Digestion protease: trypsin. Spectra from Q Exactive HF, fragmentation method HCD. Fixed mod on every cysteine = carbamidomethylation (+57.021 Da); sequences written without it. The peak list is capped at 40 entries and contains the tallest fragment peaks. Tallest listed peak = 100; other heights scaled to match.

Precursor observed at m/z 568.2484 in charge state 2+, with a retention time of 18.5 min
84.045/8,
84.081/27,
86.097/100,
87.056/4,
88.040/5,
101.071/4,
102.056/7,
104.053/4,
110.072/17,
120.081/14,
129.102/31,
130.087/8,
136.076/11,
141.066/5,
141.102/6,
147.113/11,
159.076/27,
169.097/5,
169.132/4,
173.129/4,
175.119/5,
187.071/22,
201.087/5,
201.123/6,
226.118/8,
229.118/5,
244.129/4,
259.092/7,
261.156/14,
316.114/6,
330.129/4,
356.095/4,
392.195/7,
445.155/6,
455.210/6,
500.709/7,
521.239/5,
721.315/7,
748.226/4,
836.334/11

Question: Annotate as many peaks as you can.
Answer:
147.113 y1 +K
261.156 y2 +N
392.195 y3 +M
521.239 y4 +E
721.315 y6 +AE
187.071 b2 +DA
129.102 y1-18
130.087 y1-17
244.129 y2-17
88.040 a1
159.076 a2
201.087 internal-AE
201.123 internal-ID-28
229.118 internal-ID
259.092 internal-EE
316.114 internal-DAE
330.129 internal-AEE
445.155 internal-DAEE
84.045 E-18 immonium
84.081 K-17 immonium
86.097 L/I immonium
87.056 N immonium
102.056 E immonium
104.053 M immonium

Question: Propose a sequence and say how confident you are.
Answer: DAIDAEEMNK, 99%

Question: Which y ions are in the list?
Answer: y1, y2, y3, y4 and y6.

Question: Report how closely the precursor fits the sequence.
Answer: Calculation gives m/z 568.2504, hence an error of -3.6 ppm.

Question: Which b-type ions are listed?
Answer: b2.